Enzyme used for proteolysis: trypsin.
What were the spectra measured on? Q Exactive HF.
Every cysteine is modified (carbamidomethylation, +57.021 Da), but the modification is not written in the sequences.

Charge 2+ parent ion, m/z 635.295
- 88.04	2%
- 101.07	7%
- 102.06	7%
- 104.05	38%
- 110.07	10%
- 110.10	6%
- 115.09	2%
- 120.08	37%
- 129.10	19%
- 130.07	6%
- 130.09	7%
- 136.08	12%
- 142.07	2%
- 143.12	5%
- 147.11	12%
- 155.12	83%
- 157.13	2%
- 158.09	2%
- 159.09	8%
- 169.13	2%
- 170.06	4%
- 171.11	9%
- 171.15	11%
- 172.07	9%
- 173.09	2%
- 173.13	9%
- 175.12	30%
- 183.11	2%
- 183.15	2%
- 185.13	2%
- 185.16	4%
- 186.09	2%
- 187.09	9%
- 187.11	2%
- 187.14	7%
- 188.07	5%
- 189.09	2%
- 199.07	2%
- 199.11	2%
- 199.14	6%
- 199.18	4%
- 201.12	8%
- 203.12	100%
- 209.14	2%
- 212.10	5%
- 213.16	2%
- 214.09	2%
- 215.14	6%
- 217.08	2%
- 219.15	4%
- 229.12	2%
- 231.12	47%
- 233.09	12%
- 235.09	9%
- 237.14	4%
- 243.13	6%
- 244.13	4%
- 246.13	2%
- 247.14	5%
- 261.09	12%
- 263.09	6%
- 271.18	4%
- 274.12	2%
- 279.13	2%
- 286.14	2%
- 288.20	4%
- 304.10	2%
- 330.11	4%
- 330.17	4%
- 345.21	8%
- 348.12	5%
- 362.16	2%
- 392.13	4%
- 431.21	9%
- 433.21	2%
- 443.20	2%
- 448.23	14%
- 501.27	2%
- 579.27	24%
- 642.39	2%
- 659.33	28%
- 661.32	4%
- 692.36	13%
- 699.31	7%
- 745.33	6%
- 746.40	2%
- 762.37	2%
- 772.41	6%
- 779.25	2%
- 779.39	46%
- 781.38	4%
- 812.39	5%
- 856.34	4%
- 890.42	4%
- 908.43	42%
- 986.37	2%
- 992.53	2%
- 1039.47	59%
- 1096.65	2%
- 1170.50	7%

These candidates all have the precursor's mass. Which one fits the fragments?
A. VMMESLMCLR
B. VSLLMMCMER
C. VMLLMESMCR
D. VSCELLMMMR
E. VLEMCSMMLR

VMMESLMCLR, labeled A. Looking at matched b and y ions, we get 11 for A, 3 for B, 4 for C, 3 for D and 4 for E.

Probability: 99%
Marked peaks:
m/z 175.12: y1
m/z 288.20: y2
m/z 448.23: y3
m/z 579.27: y4
m/z 692.36: y5
m/z 779.39: y6
m/z 908.43: y7
m/z 1039.47: y8
m/z 1170.50: y9
m/z 231.12: b2
m/z 362.16: b3
m/z 158.09: y1-17
m/z 271.18: y2-17
m/z 431.21: y3-17
m/z 890.42: y7-18
m/z 203.12: a2
m/z 173.13: internal-SL-28
m/z 183.11: internal-SL-18
m/z 189.09: internal-ES-28
m/z 199.07: internal-ES-18
m/z 201.12: internal-SL
m/z 217.08: internal-ES
m/z 233.09: internal-ME-28
m/z 235.09: internal-MM-28
m/z 246.13: internal-CL-28
m/z 261.09: internal-ME
m/z 263.09: internal-MM
m/z 274.12: internal-CL
m/z 330.11: internal-MES-18
m/z 330.17: internal-ESL
m/z 348.12: internal-MES
m/z 392.13: internal-MME
m/z 102.06: immonium E
m/z 104.05: immonium M